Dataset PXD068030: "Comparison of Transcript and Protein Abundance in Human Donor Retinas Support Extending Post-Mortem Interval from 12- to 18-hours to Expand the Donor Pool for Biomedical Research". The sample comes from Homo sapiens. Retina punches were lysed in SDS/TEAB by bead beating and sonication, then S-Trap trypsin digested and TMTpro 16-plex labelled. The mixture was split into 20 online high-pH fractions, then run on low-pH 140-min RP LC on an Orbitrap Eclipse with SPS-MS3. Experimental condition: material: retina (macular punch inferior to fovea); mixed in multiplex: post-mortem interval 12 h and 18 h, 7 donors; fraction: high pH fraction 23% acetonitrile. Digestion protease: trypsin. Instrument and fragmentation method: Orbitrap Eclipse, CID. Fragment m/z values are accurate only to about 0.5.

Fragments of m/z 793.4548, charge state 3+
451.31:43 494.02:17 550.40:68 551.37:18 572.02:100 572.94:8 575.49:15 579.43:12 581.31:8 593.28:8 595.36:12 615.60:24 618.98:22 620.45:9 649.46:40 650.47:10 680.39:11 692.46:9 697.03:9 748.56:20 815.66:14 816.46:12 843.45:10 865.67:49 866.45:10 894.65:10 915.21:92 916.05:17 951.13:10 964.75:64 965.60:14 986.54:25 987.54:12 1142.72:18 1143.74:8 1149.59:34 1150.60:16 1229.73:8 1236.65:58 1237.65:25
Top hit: [+304.2071]-LEEGGPVYSPPAEVVVK[+304.2071], very high, 99%
Chemical formula: C97[13C]14H178N20[15N]4O32; Explained intensity: 80%; Precursor neutral mass: 2377.343 Da
Labelled peaks: y_1+ 451.31, y_2+ 550.40, y_2+ isotope 551.37, y_8++ 572.02, b_8++ 575.49, y_9++ 615.60, b_9++ 618.98, y_3+ 649.46, y_3+ isotope 650.47, y_10++ 697.03, y_4+ 748.56, b_14++ 865.67, b_15++ 915.21, b_16++ 964.75, b_7+ 986.54, b_7+ isotope 987.54, y_8+ 1142.72, y_8+ isotope 1143.74, b_8+ 1149.59, b_8+ isotope 1150.60, y_9+ 1229.73, b_9+ 1236.65, b_9+ isotope 1237.65